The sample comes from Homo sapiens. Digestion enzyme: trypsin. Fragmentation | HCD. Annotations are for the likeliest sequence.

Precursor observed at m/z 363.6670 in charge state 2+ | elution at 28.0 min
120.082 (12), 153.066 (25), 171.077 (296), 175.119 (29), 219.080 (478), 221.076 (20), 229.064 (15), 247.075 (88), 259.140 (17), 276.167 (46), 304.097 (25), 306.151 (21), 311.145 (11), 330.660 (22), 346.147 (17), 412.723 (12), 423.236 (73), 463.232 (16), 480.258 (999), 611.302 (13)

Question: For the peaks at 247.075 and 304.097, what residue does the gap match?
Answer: Measured gap 57.022 versus residue mass 57.021: a match to glycine (G).

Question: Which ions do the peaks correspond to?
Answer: 175.119 (y1 +R), 276.167 (y2 +T), 423.236 (y3 +F), 480.258 (y4 +G), 611.302 (y5 +M), 306.151 (y5++), 247.075 (b2 +DM), 304.097 (b3 +G), 259.140 (y2-NH3), 463.232 (y4-NH3), 229.064 (b2-H2O), 219.080 (a2), 120.082 (imm(F))

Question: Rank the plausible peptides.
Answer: DMGFTR
Probability: 0.99

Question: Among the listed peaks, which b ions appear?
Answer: b2 and b3.

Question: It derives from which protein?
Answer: Calcium uptake protein 1, mitochondrial (MICU1, Q9BPX6), residues 450 to 455 (other genes whose proteins hold it: 1).

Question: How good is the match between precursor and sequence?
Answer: The computed m/z is 363.6656; the error is therefore +3.8 ppm.

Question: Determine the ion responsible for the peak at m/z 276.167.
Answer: m/z 276.167 is due to y2, that is, the last 2 residues (TR), charge 1+.